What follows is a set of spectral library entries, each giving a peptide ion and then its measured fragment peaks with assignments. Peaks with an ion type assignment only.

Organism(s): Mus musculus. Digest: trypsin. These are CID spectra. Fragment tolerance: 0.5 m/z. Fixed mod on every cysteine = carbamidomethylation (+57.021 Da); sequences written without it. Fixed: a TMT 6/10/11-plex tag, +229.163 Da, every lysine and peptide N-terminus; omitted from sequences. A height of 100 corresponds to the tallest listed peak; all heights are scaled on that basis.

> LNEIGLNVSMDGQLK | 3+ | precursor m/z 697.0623
376.2 [42] y1 / 377.2 [6] y1 isotope / 489.2 [19] y2 / 490.3 [7] y2 isotope / 504.2 [3] y7²⁺ / 541.8 [22] b8²⁺
585.2 [4] b9²⁺ / 586.0 [9] b3 / 617.2 [2] y3 / 642.3 [9] b10-NH3²⁺ or b10-H2O²⁺ / 674.2 [7] y4 / 675.2 [3] y4 isotope
789.2 [6] y5 / 790.2 [2] y5 isotope / 801.1 [12] b13²⁺ / 857.7 [100] b14²⁺ / 869.2 [4] b6 / 983.3 [3] b7
984.3 [2] b7 isotope / 1007.2 [5] y7 / 1008.2 [3] y7 isotope / 1082.4 [7] b8 / 1169.4 [1] b9
Confidence: confident